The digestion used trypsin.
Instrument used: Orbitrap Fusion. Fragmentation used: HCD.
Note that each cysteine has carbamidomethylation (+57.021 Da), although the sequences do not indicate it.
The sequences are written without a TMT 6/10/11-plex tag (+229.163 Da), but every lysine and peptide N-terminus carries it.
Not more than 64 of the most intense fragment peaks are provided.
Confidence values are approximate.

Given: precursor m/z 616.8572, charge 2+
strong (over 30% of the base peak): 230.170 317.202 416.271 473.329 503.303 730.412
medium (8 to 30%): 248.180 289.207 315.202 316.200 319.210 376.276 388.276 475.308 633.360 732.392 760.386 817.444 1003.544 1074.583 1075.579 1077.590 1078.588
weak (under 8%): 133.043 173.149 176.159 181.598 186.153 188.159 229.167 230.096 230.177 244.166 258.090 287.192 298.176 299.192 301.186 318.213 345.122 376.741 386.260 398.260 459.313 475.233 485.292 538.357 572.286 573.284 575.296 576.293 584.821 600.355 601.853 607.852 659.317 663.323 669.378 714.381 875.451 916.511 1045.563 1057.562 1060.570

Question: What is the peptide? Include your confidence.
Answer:
- SVSPCPK: very strong

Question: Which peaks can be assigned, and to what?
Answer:
376.28	y1
473.33	y2
633.36	y3
730.41	y4
817.44	y5
916.51	y6
317.20	b1
416.27	b2
503.30	b3
600.36	b4
760.39	b5
398.26	b2-H2O
485.29	b3-H2O
289.21	a1
388.28	a2
475.31	a3
732.39	a5
607.85	precursor-H2O(2+)
230.10	PC-CO internal
258.09	PC internal
345.12	SPC internal
133.04	imm(C(cam))
230.17	whole tag

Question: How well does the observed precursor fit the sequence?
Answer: The deviation from the calculated m/z of 616.8573 is -0.2 ppm.

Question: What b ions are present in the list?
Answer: b1, b2, b3, b4 and b5.